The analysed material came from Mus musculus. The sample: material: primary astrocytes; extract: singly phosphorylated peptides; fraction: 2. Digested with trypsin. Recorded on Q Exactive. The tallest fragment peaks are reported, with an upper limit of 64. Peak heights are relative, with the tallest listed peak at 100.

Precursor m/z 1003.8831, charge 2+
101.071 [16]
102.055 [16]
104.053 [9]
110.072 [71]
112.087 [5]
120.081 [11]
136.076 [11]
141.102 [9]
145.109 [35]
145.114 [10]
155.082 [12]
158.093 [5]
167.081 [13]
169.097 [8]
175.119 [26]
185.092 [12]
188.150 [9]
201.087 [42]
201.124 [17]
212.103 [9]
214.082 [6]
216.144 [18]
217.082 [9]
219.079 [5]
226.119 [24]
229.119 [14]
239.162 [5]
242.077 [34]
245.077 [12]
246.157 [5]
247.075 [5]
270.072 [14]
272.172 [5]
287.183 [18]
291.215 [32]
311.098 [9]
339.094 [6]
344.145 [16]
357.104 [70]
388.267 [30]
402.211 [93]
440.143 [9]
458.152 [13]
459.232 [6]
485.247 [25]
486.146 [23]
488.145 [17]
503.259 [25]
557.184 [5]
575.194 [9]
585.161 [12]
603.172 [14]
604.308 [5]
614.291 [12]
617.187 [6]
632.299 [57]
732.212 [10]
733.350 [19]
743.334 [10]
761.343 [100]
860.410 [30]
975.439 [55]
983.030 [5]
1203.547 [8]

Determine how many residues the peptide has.
Peptide length = 17 residues.

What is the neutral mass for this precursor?
2005.752 Da, i.e. (m/z − 1.00728) × 2.

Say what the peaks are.
216.144 = b1 +[iTRAQ4plex]-A | 287.183 = b2 +A | 402.211 = b3 +D | 503.259 = b4 +T | 632.299 = b5 +E | 761.343 = b6 +E | 860.410 = b7 +V | 975.439 = b8 +D | 1203.547 = b10 +ID | 201.087 = y2-18 | 575.194 = y6-98 | 485.247 = b4-18 | 614.291 = b5-18 | 743.334 = b6-18 | 188.150 = a1 | 604.308 = a5 | 733.350 = a6 | 201.124 = EV-28 internal | 217.082 = DT internal | 219.079 = DM-28 internal | 229.119 = EV internal | 245.077 = DE internal | 247.075 = DM internal | 344.145 = EVD internal | 102.055 = imm E | 104.053 = imm M | 145.109 = intact tag

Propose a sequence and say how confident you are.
{"[iTRAQ4plex]-AADTEEVDIDMDS[Phospho]GDEA": "99%"}

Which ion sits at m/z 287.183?
That's b2 at m/z 287.183, in other words the first 2 residues (AA), charge 1+.

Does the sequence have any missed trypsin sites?
No site was missed.

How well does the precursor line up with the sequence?
From the calculated m/z, 1003.8807, an error of +2.4 ppm follows.